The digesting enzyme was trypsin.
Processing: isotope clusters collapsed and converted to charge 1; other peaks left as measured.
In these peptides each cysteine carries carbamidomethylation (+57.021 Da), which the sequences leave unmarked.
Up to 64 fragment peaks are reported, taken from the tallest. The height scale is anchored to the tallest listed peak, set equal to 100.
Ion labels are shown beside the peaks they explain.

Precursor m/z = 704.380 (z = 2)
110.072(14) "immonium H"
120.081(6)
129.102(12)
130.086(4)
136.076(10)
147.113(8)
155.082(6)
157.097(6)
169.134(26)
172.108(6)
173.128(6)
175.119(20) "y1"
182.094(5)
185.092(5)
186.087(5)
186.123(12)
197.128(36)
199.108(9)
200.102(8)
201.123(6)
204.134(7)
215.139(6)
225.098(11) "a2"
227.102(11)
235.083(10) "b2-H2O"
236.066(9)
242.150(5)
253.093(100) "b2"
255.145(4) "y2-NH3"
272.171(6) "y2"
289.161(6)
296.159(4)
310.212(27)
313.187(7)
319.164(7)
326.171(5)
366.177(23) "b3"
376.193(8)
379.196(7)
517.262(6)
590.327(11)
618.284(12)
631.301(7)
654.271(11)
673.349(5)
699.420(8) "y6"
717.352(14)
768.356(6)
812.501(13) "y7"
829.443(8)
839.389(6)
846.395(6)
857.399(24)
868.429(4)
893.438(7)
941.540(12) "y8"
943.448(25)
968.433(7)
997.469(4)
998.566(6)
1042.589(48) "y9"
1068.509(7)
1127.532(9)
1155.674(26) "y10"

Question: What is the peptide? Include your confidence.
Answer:
#1 DHITEIQVVTPR 99%

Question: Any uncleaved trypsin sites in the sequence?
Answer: Zero.